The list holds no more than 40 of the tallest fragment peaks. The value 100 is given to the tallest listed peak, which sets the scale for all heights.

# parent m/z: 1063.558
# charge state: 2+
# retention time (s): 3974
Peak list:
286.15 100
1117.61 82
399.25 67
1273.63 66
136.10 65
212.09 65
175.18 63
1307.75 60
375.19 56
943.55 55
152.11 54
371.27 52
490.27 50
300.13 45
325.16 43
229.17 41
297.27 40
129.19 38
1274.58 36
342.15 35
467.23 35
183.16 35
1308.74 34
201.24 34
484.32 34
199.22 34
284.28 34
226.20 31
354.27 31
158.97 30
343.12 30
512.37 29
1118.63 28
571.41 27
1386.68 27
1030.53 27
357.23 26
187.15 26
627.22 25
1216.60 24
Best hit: IDGILLDLGVSSPQLDDAER, 99%
Modified residues: none
Calculated mass: 2125.0903 Da
Explained intensity: 52%
Bonds covered: 13 of 19
Neutral mass: 2125.101 Da
Interpreted peaks: 175.18 = y1; 375.19 = y3; 490.27 = y4; 943.55 = y8; 1030.53 = y9; 1117.61 = y10; 1216.60 = y11; 1273.63 = y12; 1386.68 = y13; 229.17 = b2; 286.15 = b3; 399.25 = b4; 512.37 = b5; 357.23 = y3-H2O; 201.24 = a2; 371.27 = a4; 484.32 = a5; 1118.63 = y10 isotope; 1274.58 = y12 isotope

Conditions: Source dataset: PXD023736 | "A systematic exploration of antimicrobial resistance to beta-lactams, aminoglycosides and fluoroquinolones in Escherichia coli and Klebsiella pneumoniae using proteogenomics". Source species: Escherichia coli. Conditions of this sample: material: cell pellet; medium: Mueller-Hinton II broth; time: overnight culture. The protein sample was treated with trypsin for digestion. Fragment spectra were generated by HCD and measured on Orbitrap Fusion Lumos. Fragment tolerance: 0.5 m/z.